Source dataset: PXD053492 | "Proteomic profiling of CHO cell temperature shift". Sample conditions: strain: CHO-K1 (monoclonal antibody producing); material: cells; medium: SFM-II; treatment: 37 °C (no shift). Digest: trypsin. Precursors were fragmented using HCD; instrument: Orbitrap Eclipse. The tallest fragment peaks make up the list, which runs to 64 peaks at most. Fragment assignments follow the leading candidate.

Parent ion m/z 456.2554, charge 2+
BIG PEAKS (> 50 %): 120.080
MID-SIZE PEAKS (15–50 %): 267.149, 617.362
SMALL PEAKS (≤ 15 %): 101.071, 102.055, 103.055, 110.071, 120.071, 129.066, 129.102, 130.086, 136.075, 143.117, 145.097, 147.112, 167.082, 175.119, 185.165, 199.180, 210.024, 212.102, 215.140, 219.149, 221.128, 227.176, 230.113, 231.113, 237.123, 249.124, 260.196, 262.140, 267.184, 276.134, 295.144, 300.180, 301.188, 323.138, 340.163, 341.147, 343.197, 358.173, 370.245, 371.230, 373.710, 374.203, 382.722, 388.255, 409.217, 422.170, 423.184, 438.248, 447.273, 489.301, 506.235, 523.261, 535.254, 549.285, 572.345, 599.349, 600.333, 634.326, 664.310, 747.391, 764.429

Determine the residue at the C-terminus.
Lysine (K).

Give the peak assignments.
[(120.08, "immonium F"), (267.15, "a2"), (617.36, "y5"), (600.33, "y5-NH3"), (764.43, "y6"), (129.10, "y1-H2O"), (489.30, "y4"), (147.11, "y1"), (101.07, "immonium Q"), (599.35, "y5-H2O"), (130.09, "y1-NH3"), (260.20, "y2"), (230.11, "int. QT"), (358.17, "int. QTQ"), (295.14, "b2"), (388.26, "y3"), (276.13, "int. FQ"), (382.72, "y6²⁺"), (371.23, "y3-NH3"), (340.16, "int. QTQ-H2O"), (373.71, "y6-H2O²⁺"), (370.25, "y3-H2O"), (374.20, "y6-NH3²⁺"), (300.18, "y5-H2O²⁺"), (506.24, "b4-H2O"), (212.10, "int. QT-H2O"), (343.20, "int. TQI")]

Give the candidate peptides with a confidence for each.
FFQTQIK
Chance of being right: 90%
Runners-up: nothing close

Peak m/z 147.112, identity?
At m/z 147.112: y1, corresponding to the last residue (K), charge 1+.